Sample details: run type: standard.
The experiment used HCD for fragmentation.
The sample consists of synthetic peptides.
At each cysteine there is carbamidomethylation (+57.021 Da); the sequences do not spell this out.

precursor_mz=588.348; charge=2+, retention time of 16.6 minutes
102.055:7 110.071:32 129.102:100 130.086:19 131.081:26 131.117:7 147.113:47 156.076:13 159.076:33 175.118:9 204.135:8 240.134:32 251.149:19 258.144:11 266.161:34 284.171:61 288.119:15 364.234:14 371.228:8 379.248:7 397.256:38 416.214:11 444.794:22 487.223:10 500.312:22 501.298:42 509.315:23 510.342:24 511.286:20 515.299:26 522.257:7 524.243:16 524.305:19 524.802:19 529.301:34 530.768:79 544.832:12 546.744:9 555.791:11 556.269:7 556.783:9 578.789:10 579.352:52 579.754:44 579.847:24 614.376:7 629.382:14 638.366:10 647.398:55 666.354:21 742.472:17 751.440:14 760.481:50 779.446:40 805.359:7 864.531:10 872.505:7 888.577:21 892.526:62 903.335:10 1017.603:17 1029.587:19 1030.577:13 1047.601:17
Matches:
#1 SAEKLHILHK 0.99
Modified residues: none | Elemental formula: C53H90N16O14 | Calculated monoisotopic mass: 1174.6822 Da | Intensity explained: 66%
Annotated peaks:
- imm E, 102.055
- imm H, 110.071
- y_1-H2O, 129.102
- y_1-NH3, 130.086
- a_2, 131.081
- y_1, 147.113
- b_2, 159.076
- int(EK-H2O), 240.134
- int(LH), 251.149
- int(EK), 258.144
- y_2-H2O, 266.161
- y_2, 284.171
- b_3, 288.119
- int(LHI), 364.234
- int(EKL), 371.228
- y_3-H2O, 379.248
- y_3, 397.256
- b_4, 416.214
- y_7²⁺, 444.794
- y_8-H2O²⁺, 500.312
- y_8²⁺, 509.315
- y_4, 510.342
- b_5-H2O, 511.286
- b_9²⁺, 515.299
- b_5, 529.301
- y_9²⁺, 544.832
- a_6, 638.366
- y_5, 647.398
- b_6, 666.354
- a_7, 751.440
- y_6, 760.481
- b_7, 779.446
- a_8, 864.531
- y_7, 888.577
- b_8, 892.526
- b_9, 1029.587